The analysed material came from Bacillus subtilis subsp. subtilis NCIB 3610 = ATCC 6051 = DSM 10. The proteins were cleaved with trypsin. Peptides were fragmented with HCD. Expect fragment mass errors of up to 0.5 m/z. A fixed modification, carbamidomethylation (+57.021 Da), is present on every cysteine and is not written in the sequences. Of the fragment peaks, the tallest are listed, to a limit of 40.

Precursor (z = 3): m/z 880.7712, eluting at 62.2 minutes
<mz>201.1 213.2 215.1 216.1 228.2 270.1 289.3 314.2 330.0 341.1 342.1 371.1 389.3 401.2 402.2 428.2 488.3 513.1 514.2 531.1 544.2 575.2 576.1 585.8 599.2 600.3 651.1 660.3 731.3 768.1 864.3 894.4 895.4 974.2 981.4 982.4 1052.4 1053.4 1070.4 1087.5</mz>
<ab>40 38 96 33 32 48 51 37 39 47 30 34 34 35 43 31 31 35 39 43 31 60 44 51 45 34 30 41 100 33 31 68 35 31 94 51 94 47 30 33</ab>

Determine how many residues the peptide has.
A total of 25 residues.

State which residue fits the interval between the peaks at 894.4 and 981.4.
The observed gap, 87.0, agrees with the residue mass of serine (S), 87.0.

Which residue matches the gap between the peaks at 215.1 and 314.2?
Delta = 99.1; match: valine (V) (residue mass 99.1).

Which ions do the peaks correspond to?
215.1	b2
289.3	y3
314.2	b3
402.2	y4
428.2	b4
575.2	b5
660.3	y6
731.3	y7
894.4	y8
895.4	y8 isotope
981.4	y9
982.4	y9 isotope
1052.4	y10
1053.4	y10 isotope
1070.4	b10-NH3
1087.5	b10

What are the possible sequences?
TLVNM[+15.9949]PGNMLTATDLASYAEELAAK
Reliability: 0.90
Could also be: TLVNMPGNM[+15.9949]LTATDLASYAEELAAK [0.10]

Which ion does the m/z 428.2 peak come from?
The ion b4 gives the peak at m/z 428.2; it corresponds to the first 4 residues (TLVN), charge 1+.

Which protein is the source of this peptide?
Probable cytosol aminopeptidase (pepA, O32106), residues 183 to 207.